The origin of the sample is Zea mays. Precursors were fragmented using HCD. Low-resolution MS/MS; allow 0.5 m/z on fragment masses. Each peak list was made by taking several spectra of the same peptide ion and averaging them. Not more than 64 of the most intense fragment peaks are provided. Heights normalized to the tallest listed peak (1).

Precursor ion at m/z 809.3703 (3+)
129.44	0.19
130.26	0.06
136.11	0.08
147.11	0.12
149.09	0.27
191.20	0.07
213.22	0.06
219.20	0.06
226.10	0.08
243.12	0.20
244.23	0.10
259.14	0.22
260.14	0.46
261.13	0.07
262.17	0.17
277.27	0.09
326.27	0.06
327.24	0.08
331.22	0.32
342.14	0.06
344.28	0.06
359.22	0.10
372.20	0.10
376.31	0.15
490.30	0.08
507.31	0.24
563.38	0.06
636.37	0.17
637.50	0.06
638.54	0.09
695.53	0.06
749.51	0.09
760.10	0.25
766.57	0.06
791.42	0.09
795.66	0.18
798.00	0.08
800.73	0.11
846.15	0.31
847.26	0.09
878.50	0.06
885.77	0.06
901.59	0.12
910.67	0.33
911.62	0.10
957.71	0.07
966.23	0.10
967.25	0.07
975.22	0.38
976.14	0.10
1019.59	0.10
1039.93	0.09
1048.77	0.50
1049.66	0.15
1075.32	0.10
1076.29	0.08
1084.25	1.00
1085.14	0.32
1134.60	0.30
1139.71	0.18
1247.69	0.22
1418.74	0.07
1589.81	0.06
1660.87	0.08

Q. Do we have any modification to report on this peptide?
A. No, none.

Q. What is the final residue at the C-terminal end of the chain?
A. Lysine, K.

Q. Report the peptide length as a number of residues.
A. Number of residues: 20.

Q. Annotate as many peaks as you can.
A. {"147.11": "y1", "262.17": "y2", "376.31": "y3", "507.31": "y4", "636.37": "y5", "749.51": "y6", "878.50": "y7", "695.53": "y11^2", "760.10": "y12^2", "1589.81": "y13", "795.66": "y13^2", "846.15": "y14^2", "910.67": "y15^2", "975.22": "y16^2", "1048.77": "y17^2", "1084.25": "y18^2", "260.14": "b2", "331.22": "b3", "359.22": "y3-17", "490.30": "y4-17", "901.59": "y15-18^2", "966.23": "y16-18^2", "243.12": "b2-17", "1660.87": "b14-17", "637.50": "y5 M+1"}

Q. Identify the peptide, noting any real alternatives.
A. MQAFEETAEVQRQEIEMNDK
Assignment confidence: high, 99%
Alternative assignments: none found

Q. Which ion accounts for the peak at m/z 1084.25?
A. At m/z 1084.25 the ion is y18^2, which denotes the last 18 residues (AFEETAEVQRQEIEMNDK), charge 2+.

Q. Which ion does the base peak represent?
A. That's y18^2 at m/z 1084.25, in other words the last 18 residues (AFEETAEVQRQEIEMNDK), charge 2+.